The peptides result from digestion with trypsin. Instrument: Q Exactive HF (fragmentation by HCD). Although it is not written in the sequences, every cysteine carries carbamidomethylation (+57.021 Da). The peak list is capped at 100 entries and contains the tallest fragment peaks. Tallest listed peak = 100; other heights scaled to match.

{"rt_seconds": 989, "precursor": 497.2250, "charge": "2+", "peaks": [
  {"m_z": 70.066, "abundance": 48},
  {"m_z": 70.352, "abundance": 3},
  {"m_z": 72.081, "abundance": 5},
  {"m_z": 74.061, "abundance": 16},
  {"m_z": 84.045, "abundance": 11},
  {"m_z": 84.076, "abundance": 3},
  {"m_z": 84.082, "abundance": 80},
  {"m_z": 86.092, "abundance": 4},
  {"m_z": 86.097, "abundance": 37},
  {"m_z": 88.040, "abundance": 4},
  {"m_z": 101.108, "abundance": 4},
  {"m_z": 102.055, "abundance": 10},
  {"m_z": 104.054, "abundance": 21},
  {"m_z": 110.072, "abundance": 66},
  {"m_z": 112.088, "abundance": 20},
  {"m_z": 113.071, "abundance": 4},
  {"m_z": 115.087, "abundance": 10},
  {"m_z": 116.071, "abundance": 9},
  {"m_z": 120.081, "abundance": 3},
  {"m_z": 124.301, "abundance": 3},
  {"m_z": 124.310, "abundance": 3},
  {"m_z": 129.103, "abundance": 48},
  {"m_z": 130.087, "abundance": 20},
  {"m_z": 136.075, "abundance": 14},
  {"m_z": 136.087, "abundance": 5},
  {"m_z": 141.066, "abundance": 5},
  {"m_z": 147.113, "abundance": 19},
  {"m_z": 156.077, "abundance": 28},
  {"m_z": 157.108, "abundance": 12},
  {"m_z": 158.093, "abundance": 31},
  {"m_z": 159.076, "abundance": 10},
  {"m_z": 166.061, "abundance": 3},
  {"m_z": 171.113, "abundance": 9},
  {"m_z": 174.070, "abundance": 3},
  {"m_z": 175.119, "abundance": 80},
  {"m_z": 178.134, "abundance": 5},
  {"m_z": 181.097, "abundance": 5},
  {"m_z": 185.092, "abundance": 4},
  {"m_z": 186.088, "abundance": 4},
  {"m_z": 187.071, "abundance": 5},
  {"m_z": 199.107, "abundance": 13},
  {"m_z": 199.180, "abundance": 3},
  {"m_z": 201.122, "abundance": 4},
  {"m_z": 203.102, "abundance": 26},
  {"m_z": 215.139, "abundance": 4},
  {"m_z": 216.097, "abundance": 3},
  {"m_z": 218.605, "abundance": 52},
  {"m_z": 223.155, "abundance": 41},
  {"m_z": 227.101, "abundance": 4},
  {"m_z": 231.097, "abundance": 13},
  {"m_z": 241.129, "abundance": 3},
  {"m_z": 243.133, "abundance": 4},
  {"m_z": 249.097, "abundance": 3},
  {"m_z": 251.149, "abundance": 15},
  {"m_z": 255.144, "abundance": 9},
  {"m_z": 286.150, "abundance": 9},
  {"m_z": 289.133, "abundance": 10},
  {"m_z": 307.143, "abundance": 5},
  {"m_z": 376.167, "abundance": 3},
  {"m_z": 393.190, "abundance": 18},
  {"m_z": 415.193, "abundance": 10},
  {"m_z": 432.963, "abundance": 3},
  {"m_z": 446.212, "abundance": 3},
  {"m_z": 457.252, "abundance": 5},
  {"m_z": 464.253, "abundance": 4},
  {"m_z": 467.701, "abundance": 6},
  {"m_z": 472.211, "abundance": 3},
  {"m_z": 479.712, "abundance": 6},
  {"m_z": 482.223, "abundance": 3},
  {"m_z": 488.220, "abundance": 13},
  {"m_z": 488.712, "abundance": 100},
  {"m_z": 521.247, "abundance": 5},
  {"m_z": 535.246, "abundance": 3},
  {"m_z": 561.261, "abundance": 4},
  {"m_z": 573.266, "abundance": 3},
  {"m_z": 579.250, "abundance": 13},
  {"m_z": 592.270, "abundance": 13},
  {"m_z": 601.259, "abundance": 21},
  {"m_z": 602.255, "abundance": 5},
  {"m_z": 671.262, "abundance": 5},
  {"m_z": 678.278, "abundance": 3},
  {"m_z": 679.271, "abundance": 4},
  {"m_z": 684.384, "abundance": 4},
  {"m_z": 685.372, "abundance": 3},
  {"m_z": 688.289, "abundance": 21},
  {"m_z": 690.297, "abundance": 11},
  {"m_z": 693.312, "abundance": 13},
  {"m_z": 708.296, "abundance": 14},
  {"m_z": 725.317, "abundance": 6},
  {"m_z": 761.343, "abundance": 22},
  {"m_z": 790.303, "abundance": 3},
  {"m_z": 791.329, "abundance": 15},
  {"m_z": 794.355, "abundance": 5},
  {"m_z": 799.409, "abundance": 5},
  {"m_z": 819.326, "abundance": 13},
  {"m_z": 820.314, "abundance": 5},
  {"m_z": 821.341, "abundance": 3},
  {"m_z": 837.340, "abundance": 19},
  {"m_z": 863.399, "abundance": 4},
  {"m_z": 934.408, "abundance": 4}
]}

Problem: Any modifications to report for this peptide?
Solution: No reportable modification.

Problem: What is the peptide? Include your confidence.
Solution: REEGESMR
Estimated confidence: 99%

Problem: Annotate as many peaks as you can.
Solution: 84.045 = immonium E-H2O, 102.055 = immonium E, 104.054 = immonium M, 112.088 = immonium R-NH3, 157.108 = y1-H2O+, 158.093 = y1-NH3+, 175.119 = y1+, 286.150 = b2+, 289.133 = y2-NH3+, 376.167 = y3-NH3+, 393.190 = y3+, 415.193 = b3+, 472.211 = b4+, 488.220 = precursor-H2O++, 488.712 = precursor-NH3++, 573.266 = a5+, 579.250 = y5+, 601.259 = b5+, 671.262 = b6-NH3+, 688.289 = b6+, 708.296 = y6+, 791.329 = a7+, 819.326 = b7+, 820.314 = y7-NH3+, 837.340 = y7+